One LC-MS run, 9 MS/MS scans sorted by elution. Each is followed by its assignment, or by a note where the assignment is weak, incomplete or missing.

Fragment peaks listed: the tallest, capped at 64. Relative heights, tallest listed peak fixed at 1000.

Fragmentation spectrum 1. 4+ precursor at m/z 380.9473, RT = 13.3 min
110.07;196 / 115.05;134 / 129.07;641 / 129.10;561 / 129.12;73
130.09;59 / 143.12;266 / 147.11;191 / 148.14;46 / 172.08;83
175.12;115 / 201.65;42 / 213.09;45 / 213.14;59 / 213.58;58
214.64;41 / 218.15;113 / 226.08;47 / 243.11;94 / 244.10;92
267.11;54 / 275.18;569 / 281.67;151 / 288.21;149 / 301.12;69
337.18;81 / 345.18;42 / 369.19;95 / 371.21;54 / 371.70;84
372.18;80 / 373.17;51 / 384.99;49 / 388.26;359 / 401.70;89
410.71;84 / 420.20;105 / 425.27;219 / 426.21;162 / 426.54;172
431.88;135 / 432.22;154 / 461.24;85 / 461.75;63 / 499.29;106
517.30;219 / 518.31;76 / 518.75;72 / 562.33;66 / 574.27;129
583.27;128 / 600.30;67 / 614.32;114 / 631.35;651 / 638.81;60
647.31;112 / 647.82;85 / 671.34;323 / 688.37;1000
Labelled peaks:
175.12: y1 +R
288.21: y2 +L
425.27: y3 +H
213.14: y3^2
562.33: y4 +H
281.67: y4^2
410.71: y6^2 +EE
461.24: y7^2 +T
518.75: y8^2 +D
583.27: y9^2 +E
431.88: y10^3 +K
115.05: b2 +GG
600.30: b6
337.18: y5-H2O^2
401.70: y6-H2O^2
574.27: y9-H2O^2
638.81: y10-NH3^2
110.07: immonium H
432.22: y10^3 isotope
Proposed sequence: GGIKEDTEEHHLR
Estimated probability: 99%
Theoretical neutral mass: 1519.7379 Da; Intensity explained: 23%; Bonds covered: 10 of 12; Observed mass: 1519.760 Da

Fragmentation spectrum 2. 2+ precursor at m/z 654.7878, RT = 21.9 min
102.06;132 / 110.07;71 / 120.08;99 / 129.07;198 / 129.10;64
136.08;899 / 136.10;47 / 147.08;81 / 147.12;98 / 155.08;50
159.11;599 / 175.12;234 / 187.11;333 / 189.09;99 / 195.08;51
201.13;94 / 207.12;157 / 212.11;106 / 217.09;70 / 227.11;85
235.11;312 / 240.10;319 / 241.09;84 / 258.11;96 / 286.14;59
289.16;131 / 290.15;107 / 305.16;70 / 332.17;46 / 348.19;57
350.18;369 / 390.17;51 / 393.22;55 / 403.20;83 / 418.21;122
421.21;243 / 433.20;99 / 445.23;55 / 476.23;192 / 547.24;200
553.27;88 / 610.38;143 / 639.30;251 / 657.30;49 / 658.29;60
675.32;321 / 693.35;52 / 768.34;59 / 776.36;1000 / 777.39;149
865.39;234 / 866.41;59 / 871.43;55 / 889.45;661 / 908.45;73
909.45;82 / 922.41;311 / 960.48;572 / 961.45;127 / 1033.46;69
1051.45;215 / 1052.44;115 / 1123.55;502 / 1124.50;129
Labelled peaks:
175.12: y1 +R
290.15: y2 +D
476.23: y3 +W
639.30: y4 +Y
768.34: y5 +E
865.39: y6 +P
433.20: y6^2
922.41: y7 +G
1051.45: y8 +E
258.11: b2 +EQ
1033.46: y8-H2O
240.10: b2-H2O
241.09: b2-NH3
102.06: a1
390.17: internal-PEY
136.08: immonium Y
Proposed sequence: EQEGPEYWDR
Estimated probability: 99%
Theoretical neutral mass: 1307.5418 Da; Intensity explained: 29%; Bonds covered: 8 of 9; Observed mass: 1307.561 Da

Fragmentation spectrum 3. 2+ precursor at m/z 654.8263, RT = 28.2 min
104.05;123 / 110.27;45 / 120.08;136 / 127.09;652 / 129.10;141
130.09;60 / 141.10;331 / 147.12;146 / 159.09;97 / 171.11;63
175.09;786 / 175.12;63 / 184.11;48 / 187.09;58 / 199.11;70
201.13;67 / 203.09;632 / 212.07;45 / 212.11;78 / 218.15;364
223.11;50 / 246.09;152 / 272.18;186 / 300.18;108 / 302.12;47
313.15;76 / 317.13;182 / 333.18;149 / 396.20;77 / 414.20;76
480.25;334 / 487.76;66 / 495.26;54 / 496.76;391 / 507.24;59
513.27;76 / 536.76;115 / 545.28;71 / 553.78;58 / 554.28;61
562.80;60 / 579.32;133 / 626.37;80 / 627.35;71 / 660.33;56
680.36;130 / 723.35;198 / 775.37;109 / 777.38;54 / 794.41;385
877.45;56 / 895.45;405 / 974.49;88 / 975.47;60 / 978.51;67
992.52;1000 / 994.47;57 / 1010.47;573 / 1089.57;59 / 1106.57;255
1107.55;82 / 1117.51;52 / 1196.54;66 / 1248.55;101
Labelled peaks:
147.12: y1 +K
218.15: y2 +A
333.18: y3 +D
480.25: y4 +F
579.32: y5 +V
680.36: y6 +T
794.41: y7 +N
895.45: y8 +T
992.52: y9 +P
496.76: y9^2
1106.57: y10 +N
553.78: y10^2
203.09: b2 +AM
317.13: b3 +N
129.10: y1-H2O
130.09: y1-NH3
201.13: y2-NH3
777.38: y7-NH3
877.45: y8-H2O
974.49: y9-H2O
975.47: y9-NH3
487.76: y9-H2O^2
545.28: y10-NH3^2
175.09: a2
171.11: internal-PT-CO
199.11: internal-PT
246.09: internal-MN
313.15: internal-NPT
414.20: internal-PTNT
513.27: internal-PTNTV
104.05: immonium M
120.08: immonium F
554.28: y10^2 isotope
Proposed sequence: AMNPTNTVFDAK
Estimated probability: 99%
Theoretical neutral mass: 1307.6180 Da; Intensity explained: 65%; Bonds covered: 10 of 11; Observed mass: 1307.638 Da

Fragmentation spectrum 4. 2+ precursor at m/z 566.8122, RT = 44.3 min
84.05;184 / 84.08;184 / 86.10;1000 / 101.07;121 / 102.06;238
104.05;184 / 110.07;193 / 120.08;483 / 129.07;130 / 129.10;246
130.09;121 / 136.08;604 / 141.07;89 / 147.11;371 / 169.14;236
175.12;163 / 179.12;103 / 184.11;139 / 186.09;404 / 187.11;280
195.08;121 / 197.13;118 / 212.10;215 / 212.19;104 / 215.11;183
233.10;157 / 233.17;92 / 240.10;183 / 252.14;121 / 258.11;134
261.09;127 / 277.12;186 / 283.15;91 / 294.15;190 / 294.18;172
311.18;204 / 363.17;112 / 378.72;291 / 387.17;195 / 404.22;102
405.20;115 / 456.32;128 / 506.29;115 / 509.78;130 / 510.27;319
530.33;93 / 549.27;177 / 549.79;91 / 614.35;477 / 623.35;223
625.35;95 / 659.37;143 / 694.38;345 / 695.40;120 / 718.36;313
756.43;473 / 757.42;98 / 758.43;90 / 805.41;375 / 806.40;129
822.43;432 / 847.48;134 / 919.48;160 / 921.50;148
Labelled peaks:
147.11: y1 +K
294.18: y2 +F
694.38: y6
822.43: y7 +Q
921.50: y8 +V
509.78: y9^2 +P
212.10: b2 +NP
311.18: b3 +V
510.27: b5 +QA
623.35: b6 +L
129.10: y1-H2O
130.09: y1-NH3
805.41: y7-NH3
195.08: b2-NH3
184.11: a2
84.05: immonium E-H2O
84.08: immonium K-NH3
86.10: immonium L/I
101.07: immonium Q
102.06: immonium E
120.08: immonium F
Proposed sequence: NPVQALSEFK
Estimated probability: 99%
Theoretical neutral mass: 1131.5924 Da; Intensity explained: 43%; Bonds covered: 8 of 9; Observed mass: 1131.610 Da

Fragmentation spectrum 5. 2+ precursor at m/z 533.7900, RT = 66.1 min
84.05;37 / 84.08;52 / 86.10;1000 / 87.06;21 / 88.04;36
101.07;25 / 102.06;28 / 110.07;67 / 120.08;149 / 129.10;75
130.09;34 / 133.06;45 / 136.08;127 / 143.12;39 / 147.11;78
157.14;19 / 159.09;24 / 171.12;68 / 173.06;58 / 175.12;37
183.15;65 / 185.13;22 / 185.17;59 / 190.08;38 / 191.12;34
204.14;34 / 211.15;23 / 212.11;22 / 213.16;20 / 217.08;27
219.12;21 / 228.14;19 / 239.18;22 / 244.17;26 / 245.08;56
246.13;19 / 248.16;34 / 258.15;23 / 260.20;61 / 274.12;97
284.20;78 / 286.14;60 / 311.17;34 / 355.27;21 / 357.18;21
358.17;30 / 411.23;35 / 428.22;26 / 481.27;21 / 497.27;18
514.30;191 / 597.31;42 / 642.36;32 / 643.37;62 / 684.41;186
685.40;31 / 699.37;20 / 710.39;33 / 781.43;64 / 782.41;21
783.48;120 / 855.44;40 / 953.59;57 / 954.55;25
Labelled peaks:
147.11: y1 +K
248.16: y2 +T
411.23: y3 +Y
597.31: y4 +W
710.39: y5 +I
781.43: y6 +A
173.06: b2 +DG
286.14: b3 +L
357.18: b4 +A
129.10: y1-H2O
130.09: y1-NH3
88.04: a1
258.15: a3
143.12: internal-GL-CO
171.12: internal-GL
84.08: immonium K-NH3
86.10: immonium L/I
136.08: immonium Y
159.09: immonium W
Proposed sequence: DGLAIWYTK
Estimated probability: 95%
Theoretical neutral mass: 1065.5495 Da; Intensity explained: 48%; Bonds covered: 7 of 8; Observed mass: 1065.565 Da

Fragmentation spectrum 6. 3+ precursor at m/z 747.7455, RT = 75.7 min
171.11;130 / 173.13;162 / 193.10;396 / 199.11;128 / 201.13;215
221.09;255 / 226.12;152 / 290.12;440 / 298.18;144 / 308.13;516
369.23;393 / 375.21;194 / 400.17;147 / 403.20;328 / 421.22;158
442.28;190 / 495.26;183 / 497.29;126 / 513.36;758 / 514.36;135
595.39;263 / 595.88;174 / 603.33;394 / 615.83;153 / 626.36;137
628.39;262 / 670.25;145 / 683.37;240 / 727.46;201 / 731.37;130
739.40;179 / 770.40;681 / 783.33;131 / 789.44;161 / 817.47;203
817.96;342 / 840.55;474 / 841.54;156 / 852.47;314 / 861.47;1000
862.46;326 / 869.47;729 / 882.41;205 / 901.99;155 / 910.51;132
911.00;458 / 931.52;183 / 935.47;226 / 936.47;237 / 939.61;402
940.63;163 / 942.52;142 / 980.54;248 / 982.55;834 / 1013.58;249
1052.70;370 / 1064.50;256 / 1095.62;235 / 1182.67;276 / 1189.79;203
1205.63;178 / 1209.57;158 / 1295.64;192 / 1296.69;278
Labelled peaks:
513.36: y4
628.39: y5 +D
727.46: y6 +V
840.55: y7 +L
939.61: y8 +V
1052.70: y9 +L
595.39: y10^2 +H
789.44: y14^2
817.96: y15^2 +G
861.47: y16^2 +S
911.00: y17^2 +V
221.09: b2 +GY
308.13: b3 +S
421.22: b4 +L
852.47: y16-H2O^2
901.99: y17-H2O^2
290.12: b3-H2O
403.20: b4-H2O
193.10: a2
Proposed sequence: GYSLVSGGTDN[+0.9840]HLVLVDLRPK
Estimated probability: 80%
Observed mass: 2240.215 Da

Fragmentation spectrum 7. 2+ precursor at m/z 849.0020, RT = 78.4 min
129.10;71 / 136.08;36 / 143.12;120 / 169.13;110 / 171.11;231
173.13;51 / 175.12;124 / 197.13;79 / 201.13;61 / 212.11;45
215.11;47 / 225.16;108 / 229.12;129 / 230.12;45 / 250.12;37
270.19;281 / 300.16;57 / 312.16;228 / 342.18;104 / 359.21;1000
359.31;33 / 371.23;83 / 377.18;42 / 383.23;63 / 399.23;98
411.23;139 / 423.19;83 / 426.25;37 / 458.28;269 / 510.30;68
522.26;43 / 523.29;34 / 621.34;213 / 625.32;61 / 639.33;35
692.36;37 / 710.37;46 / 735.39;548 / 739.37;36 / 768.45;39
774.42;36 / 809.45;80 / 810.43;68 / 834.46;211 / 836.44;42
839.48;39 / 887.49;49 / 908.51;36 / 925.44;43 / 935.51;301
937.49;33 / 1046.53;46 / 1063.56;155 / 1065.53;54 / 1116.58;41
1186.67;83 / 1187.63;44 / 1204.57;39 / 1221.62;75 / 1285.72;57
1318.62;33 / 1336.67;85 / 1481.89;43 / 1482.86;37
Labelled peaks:
175.12: y1 +R
426.25: y4 +PPG
768.45: y8
839.48: y9 +A
1186.67: y12 +SFI
1285.72: y13 +V
1481.89: y15 +PV
411.23: y9-H2O^2
Proposed sequence: SKPVVSFIAGLTAPPGR
Estimated probability: 50%
Observed mass: 1695.989 Da

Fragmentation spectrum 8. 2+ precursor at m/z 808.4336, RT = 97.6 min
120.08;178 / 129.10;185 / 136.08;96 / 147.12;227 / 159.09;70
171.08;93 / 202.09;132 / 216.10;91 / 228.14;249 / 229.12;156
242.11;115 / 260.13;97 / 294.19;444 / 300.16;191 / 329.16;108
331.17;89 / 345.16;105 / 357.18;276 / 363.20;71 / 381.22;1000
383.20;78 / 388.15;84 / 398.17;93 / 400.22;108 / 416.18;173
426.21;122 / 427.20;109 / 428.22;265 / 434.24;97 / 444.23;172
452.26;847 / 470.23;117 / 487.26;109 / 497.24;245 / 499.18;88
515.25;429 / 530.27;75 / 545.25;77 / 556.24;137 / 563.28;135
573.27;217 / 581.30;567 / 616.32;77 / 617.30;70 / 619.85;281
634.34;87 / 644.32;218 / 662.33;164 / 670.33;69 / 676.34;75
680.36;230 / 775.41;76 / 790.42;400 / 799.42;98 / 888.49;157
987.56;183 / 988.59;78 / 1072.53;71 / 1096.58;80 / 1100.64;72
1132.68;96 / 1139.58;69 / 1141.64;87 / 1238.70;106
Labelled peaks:
147.12: y1 +K
676.34: y5
775.41: y6 +V
888.49: y7 +L
987.56: y8 +V
1100.64: y9 +I
216.10: b2 +QS
388.15: b4 +DG
129.10: y1-H2O
499.18: b5-NH3
799.42: precursor-H2O^2
159.09: immonium W
Proposed sequence: QSDGQIVLVDDWIK
Estimated probability: 90%
Theoretical neutral mass: 1614.8253 Da; Intensity explained: 13%; Bonds covered: 8 of 13; Observed mass: 1614.853 Da

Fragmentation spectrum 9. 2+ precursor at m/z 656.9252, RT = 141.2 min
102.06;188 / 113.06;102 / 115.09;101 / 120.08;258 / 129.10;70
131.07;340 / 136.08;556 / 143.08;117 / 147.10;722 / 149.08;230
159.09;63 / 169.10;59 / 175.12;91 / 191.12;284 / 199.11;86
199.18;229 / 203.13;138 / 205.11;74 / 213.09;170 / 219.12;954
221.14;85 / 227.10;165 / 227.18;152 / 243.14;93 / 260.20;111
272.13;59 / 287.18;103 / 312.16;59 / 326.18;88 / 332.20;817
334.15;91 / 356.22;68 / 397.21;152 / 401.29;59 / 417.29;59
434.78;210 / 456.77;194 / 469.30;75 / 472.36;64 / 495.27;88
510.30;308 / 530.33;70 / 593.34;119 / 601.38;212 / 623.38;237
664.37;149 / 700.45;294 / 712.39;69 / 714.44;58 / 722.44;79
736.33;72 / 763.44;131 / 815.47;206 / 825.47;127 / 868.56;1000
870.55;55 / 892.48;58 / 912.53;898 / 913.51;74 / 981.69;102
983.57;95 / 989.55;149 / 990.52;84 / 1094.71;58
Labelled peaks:
472.36: y4
868.56: y8
434.78: y8^2
219.12: b2 +AF
332.20: b3 +L
129.10: y1-H2O
191.12: a2
356.22: internal-ELI
397.21: internal-PAVE
510.30: internal-PAVEL
623.38: internal-PAVELI
102.06: immonium E
120.08: immonium F
Proposed sequence: AFLIPAVELIVK
Estimated probability: 70%
Observed mass: 1311.836 Da

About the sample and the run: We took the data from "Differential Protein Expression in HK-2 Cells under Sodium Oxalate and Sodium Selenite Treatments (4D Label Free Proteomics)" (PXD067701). Sample from Homo sapiens. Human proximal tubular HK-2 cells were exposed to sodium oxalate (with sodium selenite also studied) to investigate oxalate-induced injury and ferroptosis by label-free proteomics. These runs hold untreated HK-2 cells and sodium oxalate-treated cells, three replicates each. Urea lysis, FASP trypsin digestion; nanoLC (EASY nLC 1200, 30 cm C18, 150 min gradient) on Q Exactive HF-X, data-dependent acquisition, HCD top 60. Sample details: strain: HK-2; material: cells. Protein digestion was performed with trypsin. Tandem mass spectra were obtained by HCD.